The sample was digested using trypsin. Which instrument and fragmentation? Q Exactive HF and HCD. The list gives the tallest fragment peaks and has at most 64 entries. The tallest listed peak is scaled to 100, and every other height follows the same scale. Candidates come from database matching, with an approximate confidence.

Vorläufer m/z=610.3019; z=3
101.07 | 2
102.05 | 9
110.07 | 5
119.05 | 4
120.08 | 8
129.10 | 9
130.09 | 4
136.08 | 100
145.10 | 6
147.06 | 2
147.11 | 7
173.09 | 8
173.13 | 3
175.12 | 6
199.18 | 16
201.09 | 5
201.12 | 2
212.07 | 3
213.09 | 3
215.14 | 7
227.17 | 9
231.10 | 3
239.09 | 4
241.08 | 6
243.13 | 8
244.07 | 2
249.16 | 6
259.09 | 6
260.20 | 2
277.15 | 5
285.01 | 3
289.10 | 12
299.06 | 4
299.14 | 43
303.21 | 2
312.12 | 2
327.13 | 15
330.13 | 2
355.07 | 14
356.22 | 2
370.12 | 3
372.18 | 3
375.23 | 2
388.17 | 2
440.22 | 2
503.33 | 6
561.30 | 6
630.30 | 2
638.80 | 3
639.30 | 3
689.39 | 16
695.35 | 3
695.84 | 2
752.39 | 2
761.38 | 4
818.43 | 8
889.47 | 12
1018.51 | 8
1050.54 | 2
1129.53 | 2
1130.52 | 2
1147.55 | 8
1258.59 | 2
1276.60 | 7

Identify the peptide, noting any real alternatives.
YYLLEEEAEGETVRK, probability 0.99

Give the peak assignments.
- immonium Y, 136.08
- a2, 299.14
- y6, 689.39
- internal LL-CO, 199.18
- b2, 327.13
- y8, 889.47
- y1-H2O, 129.10
- internal LL, 227.17
- immonium E, 102.05
- y7, 818.43
- y9, 1018.51
- y10, 1147.55
- internal EA-CO, 173.09
- internal LE, 243.13
- internal LE-CO, 215.14
- y1, 147.11
- y11, 1276.60
- internal YL-CO, 249.16
- internal EE-H2O, 241.08
- internal EE, 259.09
- y4, 503.33
- internal EA, 201.09
- internal YL, 277.15
- y1-NH3, 130.09
- internal ET, 231.10
- internal TV-CO, 173.13
- y11++ isotope, 639.30
- internal LEE, 372.18
- y12++, 695.35
- y11++, 638.80
- internal ET-H2O, 213.09
- y2, 303.21
- b3, 440.22
- internal EEA-H2O, 312.12
- internal TV, 201.12
- y11-H2O, 1258.59
- internal EEA, 330.13
- internal LLE, 356.22